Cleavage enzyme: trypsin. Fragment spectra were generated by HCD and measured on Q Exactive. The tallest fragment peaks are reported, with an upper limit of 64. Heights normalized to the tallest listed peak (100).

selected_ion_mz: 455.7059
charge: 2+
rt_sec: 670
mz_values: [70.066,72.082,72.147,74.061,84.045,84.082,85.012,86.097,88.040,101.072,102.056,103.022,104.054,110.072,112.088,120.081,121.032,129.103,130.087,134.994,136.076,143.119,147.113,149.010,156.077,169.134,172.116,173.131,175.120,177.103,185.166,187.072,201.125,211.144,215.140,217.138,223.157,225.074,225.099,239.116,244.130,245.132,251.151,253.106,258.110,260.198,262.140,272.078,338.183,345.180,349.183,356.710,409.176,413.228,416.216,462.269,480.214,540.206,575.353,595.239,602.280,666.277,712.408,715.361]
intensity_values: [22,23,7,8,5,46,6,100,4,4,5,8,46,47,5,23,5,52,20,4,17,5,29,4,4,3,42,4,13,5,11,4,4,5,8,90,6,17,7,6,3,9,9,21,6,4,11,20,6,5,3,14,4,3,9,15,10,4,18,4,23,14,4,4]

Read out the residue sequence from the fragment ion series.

The precursor at m/z 455.7059, charge 2+, has a neutral mass of 909.397 Da.

Series: y; read from: C-terminus; start: water plus a proton (19.018):
y1 147.113: +128.095 = K
y2 262.140: +115.027 = D
y3 409.176: +147.036 = M(+15.99)
y4 480.214: +71.038 = A
y5 595.239: +115.025 = D
y6 666.277: +71.038 = A
The whole peptide (MH+) lies 244.13 above the last y ion, matching a gap, perhaps F + P, or L/I + M

Putting the steps together: (244.13 Da)ADAM(ox)DK. This is not a full sequence.

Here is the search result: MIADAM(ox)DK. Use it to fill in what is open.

MI weighs 244.125, for the gap of 244.13.
Calculated mass 909.394 Da; observed 909.397 Da.

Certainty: 99%
Peak annotations: imm(K-17) 84.082 | imm(L/I) 86.097 | imm(D) 88.040 | imm(M) 104.054 | y1-18 129.103 | y1-17 130.087 | y1 147.113 | a2 217.138 | y2-18 244.130 | b2 245.132 | internal ADA 258.110 | y2 262.140 | y3-64 345.180 | y3 409.176 | y4-64 416.216 | y4 480.214 | y5 595.239 | y6-64 602.280 | y6 666.277 | y7-64 715.361